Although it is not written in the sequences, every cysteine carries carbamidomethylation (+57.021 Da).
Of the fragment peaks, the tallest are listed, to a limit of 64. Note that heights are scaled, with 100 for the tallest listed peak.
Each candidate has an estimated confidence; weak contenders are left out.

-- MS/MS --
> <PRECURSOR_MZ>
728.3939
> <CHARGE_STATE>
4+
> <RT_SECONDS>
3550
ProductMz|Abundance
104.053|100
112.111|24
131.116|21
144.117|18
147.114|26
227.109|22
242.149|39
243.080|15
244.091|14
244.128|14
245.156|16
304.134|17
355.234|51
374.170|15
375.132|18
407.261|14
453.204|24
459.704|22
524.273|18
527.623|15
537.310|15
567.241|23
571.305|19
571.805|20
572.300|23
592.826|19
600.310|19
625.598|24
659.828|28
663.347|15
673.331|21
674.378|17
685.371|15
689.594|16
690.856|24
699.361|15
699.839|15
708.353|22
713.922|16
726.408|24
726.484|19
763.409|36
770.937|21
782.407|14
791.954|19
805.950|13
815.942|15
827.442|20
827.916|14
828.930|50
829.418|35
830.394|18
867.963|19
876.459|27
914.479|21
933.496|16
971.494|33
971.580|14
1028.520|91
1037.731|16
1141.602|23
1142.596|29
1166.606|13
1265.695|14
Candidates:
- IQLINNMLDKVNEMIIGGGMAFTFLK (90%)
Molecular formula: C131H216N32O36S3; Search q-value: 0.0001; Taxon: Homo sapiens; Neutral mass: 2909.546 Da; Residues whose order the peaks leave open: I1-Q2, I4-M7, L8-E13, G19-M20, A21-T23, F24-L25
Ion assignments:
Imm-M 104.05
y1 147.11
b2 242.15
internal-NE 244.09
internal-DK 244.13
b3 355.23
internal-NEM 375.13
y3 407.26
y11++ 571.31
y11++ M+1 571.81
y6 726.41
b13++ 763.41
b7 827.44
b14++ 828.93
b15-H2O++ 876.46
y8 914.48
b16-NH3++ 933.50
y9 971.49
y10 1028.52
y11 1141.60
y11 M+1 1142.60
b10-NH3 1166.61
b11-NH3 1265.70

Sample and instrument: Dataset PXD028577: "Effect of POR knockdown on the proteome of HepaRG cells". This sample is of Homo sapiens origin. Protein cleavage by trypsin. Data acquired on 6550 iFunnel Q-TOF LC/MS.